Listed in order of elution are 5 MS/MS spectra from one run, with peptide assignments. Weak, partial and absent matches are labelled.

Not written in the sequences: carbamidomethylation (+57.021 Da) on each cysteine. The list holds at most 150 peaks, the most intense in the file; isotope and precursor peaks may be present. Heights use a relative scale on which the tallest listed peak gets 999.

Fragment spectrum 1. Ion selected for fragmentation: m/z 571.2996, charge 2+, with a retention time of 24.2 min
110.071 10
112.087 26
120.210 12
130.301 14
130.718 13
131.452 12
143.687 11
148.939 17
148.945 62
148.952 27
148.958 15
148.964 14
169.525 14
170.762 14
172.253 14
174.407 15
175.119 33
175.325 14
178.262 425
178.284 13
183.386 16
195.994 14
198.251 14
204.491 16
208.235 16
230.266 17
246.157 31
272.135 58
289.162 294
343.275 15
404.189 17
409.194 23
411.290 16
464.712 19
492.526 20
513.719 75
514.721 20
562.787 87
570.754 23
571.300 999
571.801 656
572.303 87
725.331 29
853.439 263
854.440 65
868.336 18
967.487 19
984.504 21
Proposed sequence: no confident match

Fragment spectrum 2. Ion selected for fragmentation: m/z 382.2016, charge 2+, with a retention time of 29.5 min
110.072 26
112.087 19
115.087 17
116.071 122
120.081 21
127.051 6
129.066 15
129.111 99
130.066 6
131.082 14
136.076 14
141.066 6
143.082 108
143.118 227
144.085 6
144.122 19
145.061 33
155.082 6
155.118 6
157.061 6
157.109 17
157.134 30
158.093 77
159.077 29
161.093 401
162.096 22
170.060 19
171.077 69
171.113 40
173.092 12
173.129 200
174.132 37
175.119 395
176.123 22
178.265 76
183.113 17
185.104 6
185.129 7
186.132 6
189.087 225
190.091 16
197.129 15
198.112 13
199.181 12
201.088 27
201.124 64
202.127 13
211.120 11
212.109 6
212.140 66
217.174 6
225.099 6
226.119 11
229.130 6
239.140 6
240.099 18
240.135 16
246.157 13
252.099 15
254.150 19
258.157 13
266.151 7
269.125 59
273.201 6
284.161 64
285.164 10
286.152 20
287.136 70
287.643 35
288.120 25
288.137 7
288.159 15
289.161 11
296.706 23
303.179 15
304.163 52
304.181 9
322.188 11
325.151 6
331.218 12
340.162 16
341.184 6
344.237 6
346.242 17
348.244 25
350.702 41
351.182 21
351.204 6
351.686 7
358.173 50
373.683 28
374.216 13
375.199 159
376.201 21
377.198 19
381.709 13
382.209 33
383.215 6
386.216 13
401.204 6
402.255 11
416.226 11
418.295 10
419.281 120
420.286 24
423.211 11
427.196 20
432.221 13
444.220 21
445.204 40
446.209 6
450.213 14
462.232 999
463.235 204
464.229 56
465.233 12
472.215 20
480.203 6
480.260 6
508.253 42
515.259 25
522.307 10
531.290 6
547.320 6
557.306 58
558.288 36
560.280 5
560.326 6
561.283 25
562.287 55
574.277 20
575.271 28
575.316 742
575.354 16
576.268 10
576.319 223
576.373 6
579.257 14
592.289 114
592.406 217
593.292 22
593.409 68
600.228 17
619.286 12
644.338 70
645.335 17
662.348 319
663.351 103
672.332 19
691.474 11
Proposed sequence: TSLSAER [very high]
Identified fragments: 112.09 (immonium R-NH3) | 131.08 (int SA-CO) | 141.07 (int SA-H2O) | 157.11 (y1-H2O) | 158.09 (y1-NH3) | 159.08 (int SA) | 161.09 (a2) | 162.10 (a2 iso1) | 171.08 (b2-H2O) | 173.09 (int AE-CO) | 173.13 (int SL-CO) | 174.13 (int SL-CO iso1) | 175.12 (y1) | 176.12 (y1 iso1) | 183.11 (int SL-H2O) | 189.09 (b2) | 190.09 (b2 iso1) | 201.09 (int AE) | 201.12 (int SL) | 202.13 (int SL iso1) | 284.16 (b3-H2O) | 285.16 (b3-H2O iso1) | 286.15 (y2-H2O) | 287.14 (y2-NH3) | 288.12 (int SAE) | 288.14 (y2-NH3 iso1) | 288.16 (y5^2) | 304.16 (y2) | 358.17 (y3-NH3) | 375.20 (y3) | 376.20 (y3 iso1) | 401.20 (int LSAE) | 444.22 (y4-H2O) | 445.20 (y4-NH3) | 446.21 (y4-NH3 iso1) | 462.23 (y4) | 463.24 (y4 iso1) | 557.31 (y5-H2O) | 558.29 (y5-NH3) | 575.32 (y5) | 576.32 (y5 iso1) | 644.34 (y6-H2O) | 662.35 (y6) | 663.35 (y6 iso1)

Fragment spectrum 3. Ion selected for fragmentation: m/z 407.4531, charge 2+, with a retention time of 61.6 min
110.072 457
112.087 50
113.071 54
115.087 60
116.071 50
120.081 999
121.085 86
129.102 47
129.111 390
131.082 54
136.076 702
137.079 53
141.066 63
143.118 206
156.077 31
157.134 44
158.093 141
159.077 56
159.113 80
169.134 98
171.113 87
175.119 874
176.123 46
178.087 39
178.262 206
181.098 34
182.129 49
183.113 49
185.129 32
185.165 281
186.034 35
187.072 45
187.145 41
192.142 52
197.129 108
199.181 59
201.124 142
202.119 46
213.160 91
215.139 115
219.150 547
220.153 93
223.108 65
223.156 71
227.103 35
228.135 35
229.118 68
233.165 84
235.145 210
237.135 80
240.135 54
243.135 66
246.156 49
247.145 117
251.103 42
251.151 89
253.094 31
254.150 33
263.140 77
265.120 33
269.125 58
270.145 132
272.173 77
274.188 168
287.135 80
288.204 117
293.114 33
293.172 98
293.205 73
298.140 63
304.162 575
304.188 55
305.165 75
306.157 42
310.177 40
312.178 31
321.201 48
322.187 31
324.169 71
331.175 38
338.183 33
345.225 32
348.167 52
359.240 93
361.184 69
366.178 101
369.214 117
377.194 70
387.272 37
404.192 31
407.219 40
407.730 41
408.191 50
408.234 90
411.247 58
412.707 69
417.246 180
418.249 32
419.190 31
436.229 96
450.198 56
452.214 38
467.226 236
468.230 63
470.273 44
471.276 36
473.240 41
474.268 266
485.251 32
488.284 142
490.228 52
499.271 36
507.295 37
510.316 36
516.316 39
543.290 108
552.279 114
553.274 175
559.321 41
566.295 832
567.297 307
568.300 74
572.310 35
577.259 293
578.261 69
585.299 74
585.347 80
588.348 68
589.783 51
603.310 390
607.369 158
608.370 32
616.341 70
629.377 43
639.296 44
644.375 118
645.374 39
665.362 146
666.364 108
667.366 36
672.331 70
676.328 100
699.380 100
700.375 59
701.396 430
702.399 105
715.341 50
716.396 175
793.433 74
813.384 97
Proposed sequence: none found

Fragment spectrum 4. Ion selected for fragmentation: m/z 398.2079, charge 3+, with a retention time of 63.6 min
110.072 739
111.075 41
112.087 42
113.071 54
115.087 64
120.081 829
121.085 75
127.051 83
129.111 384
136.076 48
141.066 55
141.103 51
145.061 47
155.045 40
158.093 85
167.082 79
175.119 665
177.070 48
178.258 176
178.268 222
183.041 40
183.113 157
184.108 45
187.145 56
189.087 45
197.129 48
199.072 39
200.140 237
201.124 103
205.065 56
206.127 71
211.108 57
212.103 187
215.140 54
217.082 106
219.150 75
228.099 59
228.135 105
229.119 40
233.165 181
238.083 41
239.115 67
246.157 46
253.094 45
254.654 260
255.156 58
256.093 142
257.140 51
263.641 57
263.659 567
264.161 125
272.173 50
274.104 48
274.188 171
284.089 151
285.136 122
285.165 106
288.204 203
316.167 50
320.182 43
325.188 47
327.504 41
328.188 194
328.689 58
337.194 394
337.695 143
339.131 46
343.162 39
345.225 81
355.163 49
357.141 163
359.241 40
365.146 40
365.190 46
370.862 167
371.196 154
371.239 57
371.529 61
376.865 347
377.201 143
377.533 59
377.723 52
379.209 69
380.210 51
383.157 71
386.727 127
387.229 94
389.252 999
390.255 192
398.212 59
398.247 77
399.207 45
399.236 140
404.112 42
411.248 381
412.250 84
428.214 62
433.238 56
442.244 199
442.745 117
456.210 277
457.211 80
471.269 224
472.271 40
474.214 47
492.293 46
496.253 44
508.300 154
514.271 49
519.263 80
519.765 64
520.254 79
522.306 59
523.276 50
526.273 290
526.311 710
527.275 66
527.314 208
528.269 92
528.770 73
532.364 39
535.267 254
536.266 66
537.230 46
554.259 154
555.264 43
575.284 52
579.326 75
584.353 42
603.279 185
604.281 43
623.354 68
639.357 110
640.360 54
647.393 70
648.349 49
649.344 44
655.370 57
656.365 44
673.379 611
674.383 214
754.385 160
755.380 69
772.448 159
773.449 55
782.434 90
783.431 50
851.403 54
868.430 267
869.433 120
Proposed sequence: no reliable match

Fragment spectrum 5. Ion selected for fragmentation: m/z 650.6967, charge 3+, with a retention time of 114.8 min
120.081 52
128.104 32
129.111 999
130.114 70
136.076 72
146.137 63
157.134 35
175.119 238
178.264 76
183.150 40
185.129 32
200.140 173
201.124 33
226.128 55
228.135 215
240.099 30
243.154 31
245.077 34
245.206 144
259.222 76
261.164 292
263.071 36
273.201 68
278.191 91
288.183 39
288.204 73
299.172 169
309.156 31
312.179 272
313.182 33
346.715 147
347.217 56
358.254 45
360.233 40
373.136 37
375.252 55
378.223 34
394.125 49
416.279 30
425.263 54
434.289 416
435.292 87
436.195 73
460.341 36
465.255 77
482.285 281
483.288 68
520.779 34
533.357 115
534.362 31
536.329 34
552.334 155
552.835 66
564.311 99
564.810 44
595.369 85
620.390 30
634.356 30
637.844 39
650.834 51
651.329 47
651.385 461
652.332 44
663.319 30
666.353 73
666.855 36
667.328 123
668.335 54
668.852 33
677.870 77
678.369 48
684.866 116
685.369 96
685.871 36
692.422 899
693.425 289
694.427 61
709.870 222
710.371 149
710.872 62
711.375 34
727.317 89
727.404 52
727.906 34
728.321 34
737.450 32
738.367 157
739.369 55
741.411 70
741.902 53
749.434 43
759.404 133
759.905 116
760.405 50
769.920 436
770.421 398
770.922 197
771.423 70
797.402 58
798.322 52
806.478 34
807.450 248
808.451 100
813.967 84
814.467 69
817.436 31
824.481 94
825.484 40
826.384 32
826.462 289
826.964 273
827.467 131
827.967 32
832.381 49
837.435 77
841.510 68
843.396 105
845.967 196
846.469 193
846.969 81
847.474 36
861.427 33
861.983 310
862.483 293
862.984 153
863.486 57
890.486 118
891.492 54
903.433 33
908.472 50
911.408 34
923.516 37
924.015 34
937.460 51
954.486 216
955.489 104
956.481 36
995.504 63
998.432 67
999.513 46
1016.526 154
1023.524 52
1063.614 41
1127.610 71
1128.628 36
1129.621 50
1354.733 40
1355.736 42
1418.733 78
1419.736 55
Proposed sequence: NLAIGLSQLPESERPAVR [high]
Identified fragments: 175.12 (y1) | 200.14 (a2) | 228.14 (b2) | 299.17 (b3) | 520.78 (y9^2) | 684.87 (y12^2) | 685.37 (y12^2 iso1) | 685.87 (y12^2 iso2) | 741.41 (y13^2) | 769.92 (y14^2) | 770.42 (y14^2 iso1) | 770.92 (y14^2 iso2) | 771.42 (y14^2 iso3) | 826.46 (y15^2) | 826.96 (y15^2 iso1) | 827.47 (y15^2 iso2) | 827.97 (y15^2 iso3) | 861.98 (y16^2) | 862.48 (y16^2 iso1) | 862.98 (y16^2 iso2) | 863.49 (y16^2 iso3) | 1023.52 (y9-NH3)

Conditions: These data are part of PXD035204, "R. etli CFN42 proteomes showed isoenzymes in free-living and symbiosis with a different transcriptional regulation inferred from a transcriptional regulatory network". In terms of species, the sample is from Rhizobium etli CFN 42. Sample conditions: strain: CFN42; material: free-living cells; setting: free-living culture; time: 6 h growth; medium: minimal medium with ammonium chloride and succinate. For digestion, trypsin was used. Mass spectrometer LTQ, fragmentation HCD.